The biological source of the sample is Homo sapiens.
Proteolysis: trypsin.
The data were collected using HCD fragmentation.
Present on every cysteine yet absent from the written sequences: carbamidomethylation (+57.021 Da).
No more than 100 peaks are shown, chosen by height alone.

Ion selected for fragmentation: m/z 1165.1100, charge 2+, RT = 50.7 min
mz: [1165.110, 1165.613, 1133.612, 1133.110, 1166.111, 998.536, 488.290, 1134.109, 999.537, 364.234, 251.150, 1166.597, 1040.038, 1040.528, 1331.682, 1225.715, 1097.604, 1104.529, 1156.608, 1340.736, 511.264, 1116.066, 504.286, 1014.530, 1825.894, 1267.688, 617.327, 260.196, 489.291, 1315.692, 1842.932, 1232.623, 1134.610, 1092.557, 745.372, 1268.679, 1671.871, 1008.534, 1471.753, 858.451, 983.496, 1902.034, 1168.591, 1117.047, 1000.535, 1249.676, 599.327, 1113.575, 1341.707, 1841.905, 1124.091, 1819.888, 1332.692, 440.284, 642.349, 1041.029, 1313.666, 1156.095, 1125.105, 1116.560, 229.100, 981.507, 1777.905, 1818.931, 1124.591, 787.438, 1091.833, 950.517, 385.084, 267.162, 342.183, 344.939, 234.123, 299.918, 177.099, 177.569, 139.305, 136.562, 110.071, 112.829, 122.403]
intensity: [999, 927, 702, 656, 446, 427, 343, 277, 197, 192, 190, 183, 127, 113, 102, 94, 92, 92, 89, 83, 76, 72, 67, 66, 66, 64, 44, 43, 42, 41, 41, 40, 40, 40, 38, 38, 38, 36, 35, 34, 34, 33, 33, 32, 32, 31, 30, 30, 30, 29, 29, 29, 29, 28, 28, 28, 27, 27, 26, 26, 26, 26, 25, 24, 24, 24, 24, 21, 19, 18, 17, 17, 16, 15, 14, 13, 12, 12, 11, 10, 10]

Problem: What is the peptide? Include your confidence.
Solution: LHLM[Oxidation]FSLMDKVPNGIEPMLK
Certainty: 99%

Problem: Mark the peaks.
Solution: [(110.07, "imm H"), (229.10, "int PM"), (251.15, "b(2)"), (260.20, "y(2)"), (342.18, "int PML"), (364.23, "b(3)"), (488.29, "y(4)"), (489.29, "y(4) iso1"), (511.26, "b(4)"), (599.33, "y(5)-H2O"), (617.33, "y(5)"), (745.37, "b(6)"), (787.44, "y(7)"), (858.45, "b(7)"), (981.51, "y(9)-NH3"), (983.50, "y(17)++"), (998.54, "y(9)"), (999.54, "y(9) iso1"), (1000.54, "y(9) iso2"), (1040.04, "y(18)++"), (1040.53, "b(9)-CH4SO"), (1097.60, "y(10)"), (1104.53, "b(9)"), (1133.11, "prec-CH4SO++"), (1133.61, "prec-CH4SO++ iso1"), (1134.11, "prec-CH4SO++ iso2"), (1134.61, "prec-CH4SO++ iso3"), (1156.10, "prec-H2O++"), (1156.61, "prec-NH3++"), (1165.11, "prec++"), (1165.61, "prec++ iso1"), (1166.11, "prec++ iso2"), (1225.72, "y(11)"), (1232.62, "b(10)"), (1267.69, "b(11)-CH4SO"), (1313.67, "b(11)-H2O"), (1331.68, "b(11)"), (1332.69, "b(11) iso1"), (1340.74, "y(12)"), (1471.75, "y(13)"), (1671.87, "y(15)"), (1818.93, "y(16)"), (1841.91, "b(16)")]

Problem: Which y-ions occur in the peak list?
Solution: y2, y4, y5, y7, y9, y10, y11, y12, y13, y15, y16, y17 and y18.

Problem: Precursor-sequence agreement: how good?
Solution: The calculated value is m/z 1165.1095, and the resulting error is +0.4 ppm.